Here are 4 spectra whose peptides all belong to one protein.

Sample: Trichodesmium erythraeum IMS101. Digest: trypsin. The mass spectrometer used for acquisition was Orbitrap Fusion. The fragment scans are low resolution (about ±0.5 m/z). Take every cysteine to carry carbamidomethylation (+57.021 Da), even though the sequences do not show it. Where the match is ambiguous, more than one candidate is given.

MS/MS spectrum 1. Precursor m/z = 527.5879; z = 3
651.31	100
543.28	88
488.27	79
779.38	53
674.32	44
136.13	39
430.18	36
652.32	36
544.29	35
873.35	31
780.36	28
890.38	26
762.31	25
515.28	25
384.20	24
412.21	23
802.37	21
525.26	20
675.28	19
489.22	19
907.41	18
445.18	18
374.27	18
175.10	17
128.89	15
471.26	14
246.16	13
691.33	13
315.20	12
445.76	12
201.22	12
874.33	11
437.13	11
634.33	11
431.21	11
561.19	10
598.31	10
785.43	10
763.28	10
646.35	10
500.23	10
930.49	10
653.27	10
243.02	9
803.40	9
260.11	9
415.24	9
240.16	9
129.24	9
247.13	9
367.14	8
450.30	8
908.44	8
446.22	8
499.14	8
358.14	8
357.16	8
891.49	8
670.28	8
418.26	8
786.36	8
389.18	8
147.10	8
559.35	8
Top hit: KGEDIMQQYNQAR
ID confidence: 0.99
Ion assignments: 136.13 imm Y; 175.10 y1; 246.16 y2; 315.20 b3; 357.16 y3-NH3; 374.27 y3; 412.21 b4-H2O; 430.18 b4; 431.21 b4 13C; 471.26 y4-NH3; 488.27 y4; 489.22 y4 13C; 515.28 a5; 525.26 b5-H2O; 543.28 b5; 544.29 b5 13C; 651.31 y5; 652.32 y5 13C; 674.32 b6; 675.28 b6 13C; 762.31 y6-NH3; 763.28 y6-NH3 13C; 779.38 y6; 780.36 y6 13C; 802.37 b7; 803.40 b7 13C; 890.38 y7-NH3; 891.49 y7-NH3 13C; 907.41 y7; 908.44 y7 13C; 930.49 b8

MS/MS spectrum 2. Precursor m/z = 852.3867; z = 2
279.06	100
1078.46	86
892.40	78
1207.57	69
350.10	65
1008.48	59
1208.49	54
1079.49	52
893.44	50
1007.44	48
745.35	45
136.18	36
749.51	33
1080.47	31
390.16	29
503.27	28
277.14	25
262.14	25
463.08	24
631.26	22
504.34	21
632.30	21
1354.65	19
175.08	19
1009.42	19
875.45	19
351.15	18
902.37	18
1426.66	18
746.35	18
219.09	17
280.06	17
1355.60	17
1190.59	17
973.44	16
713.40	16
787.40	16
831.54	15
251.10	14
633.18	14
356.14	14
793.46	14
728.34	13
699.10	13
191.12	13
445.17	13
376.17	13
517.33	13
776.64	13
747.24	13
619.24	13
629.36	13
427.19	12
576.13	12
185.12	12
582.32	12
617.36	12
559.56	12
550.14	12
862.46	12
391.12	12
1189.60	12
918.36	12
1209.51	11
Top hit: YDAFEADFNQLQSR
ID confidence: 0.99
Ion assignments: 175.08 y1; 251.10 a2; 262.14 y2; 279.06 b2; 350.10 b3; 351.15 b3 13C; 390.16 y3; 503.27 y4; 631.26 y5; 713.40 y12^2; 728.34 y6-NH3; 745.35 y6; 746.35 y6 13C; 875.45 y7-NH3; 892.40 y7; 893.44 y7 13C; 1007.44 y8; 1078.46 y9; 1079.49 y9 13C; 1207.57 y10; 1208.49 y10 13C; 1354.65 y11; 1355.60 y11 13C

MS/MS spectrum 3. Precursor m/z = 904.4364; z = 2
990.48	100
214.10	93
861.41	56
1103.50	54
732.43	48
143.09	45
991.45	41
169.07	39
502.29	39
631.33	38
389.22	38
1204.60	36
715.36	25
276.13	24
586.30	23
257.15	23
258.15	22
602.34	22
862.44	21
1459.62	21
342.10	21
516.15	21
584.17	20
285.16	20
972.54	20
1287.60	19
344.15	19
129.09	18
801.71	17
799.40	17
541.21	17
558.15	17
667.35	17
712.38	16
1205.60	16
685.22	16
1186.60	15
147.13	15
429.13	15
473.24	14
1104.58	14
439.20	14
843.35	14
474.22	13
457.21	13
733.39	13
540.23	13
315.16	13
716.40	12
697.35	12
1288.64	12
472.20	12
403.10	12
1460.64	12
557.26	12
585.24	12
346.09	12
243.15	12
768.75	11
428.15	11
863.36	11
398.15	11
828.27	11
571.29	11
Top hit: AAAAGDM[Oxidation]TIEETELLEK
ID confidence: 0.99
Ion assignments: 129.09 y1-H2O; 143.09 b2; 147.13 y1; 214.10 b3; 257.15 a4; 276.13 y2; 285.16 b4; 342.10 b5; 389.22 y3; 429.13 a6; 439.20 b6-H2O; 457.21 b6; 502.29 y4; 586.30 b7-H2O; 631.33 y5; 715.36 y6-NH3; 716.40 y6-NH3 13C; 732.43 y6; 733.39 y6 13C; 843.35 y7-H2O; 861.41 y7; 862.44 y7 13C; 990.48 y8; 991.45 y8 13C; 1103.50 y9; 1104.58 y9 13C; 1186.60 y10-H2O; 1204.60 y10; 1205.60 y10 13C

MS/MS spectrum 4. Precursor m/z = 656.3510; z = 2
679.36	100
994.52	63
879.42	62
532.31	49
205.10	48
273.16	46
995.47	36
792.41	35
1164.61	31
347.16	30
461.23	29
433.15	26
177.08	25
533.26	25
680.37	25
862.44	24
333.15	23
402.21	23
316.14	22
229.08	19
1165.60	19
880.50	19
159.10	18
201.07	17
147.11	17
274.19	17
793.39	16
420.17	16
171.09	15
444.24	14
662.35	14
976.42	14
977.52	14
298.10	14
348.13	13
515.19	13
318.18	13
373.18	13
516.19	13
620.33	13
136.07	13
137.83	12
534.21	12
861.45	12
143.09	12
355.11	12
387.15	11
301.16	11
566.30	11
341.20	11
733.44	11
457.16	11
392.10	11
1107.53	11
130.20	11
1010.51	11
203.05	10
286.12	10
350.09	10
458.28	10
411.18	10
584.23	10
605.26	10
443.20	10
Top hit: FGLDSIFANSIK
ID confidence: 0.99
Ion assignments: 147.11 y1; 177.08 a2; 205.10 b2; 318.18 b3; 347.16 y3; 433.15 b4; 443.20 y4-H2O; 444.24 y4-NH3; 461.23 y4; 532.31 y5; 662.35 y6-NH3; 679.36 y6; 680.37 y6 13C; 792.41 y7; 793.39 y7 13C; 861.45 y8-H2O; 862.44 y8-NH3; 879.42 y8; 880.50 y8 13C; 994.52 y9; 995.47 y9 13C; 1107.53 y10; 1164.61 y11

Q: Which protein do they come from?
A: Dynamin N-terminal domain-containing protein (Tery_4018, Q10XI8).

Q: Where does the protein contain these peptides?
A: AAAAGDMTIEETELLEK (262-278), FGLDSIFANSIK (346-357), YDAFEADFNQLQSR (511-524), KGEDIMQQYNQAR (720-732).

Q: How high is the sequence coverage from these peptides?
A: Coverage: 56 of 814 residues, 7%.